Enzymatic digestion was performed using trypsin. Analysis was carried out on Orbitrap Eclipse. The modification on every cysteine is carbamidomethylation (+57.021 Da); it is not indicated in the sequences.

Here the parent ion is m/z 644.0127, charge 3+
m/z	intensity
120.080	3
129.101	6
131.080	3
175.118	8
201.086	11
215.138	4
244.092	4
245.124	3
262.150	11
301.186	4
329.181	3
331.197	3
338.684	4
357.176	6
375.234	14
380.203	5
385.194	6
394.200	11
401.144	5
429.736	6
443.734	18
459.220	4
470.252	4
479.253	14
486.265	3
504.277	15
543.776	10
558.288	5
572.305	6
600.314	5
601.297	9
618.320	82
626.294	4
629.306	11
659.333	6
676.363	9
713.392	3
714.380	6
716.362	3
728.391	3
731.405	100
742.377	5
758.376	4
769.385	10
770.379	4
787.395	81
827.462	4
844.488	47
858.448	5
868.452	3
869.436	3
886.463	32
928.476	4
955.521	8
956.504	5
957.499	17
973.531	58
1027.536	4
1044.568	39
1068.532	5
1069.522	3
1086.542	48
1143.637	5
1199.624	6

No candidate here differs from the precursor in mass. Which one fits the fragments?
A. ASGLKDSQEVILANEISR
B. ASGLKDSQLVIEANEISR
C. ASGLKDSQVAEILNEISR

Option C, ASGLKDSQVAEILNEISR.

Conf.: 0.99
Explained peaks: 131.080 is a2, 175.118 is y1, 201.086 is internal AE, 244.092 is internal NE, 245.124 is y2-17, 262.150 is y2, 301.186 is a4, 329.181 is b4, 357.176 is internal LNE, 375.234 is y3, 385.194 is b8-18^2, 394.200 is b8^2, 443.734 is b9^2, 459.220 is internal KDSQ, 470.252 is b10-18^2, 479.253 is b10^2, 486.265 is y4-18, 504.277 is y4, 543.776 is b11^2, 572.305 is b6, 600.314 is b12^2, 601.297 is y5-17, 618.320 is y5, 659.333 is b7, 713.392 is y6-18, 714.380 is y6-17, 731.405 is y6, 769.385 is b8-18, 787.395 is b8, 827.462 is y7-17, 844.488 is y7, 868.452 is b9-18, 869.436 is b9-17, 886.463 is b9, 955.521 is y8-18, 956.504 is y8-17, 957.499 is b10, 973.531 is y8, 1027.536 is y9-17, 1044.568 is y9, 1068.532 is b11-18, 1069.522 is b11-17, 1086.542 is b11, 1143.637 is y10, 1199.624 is b12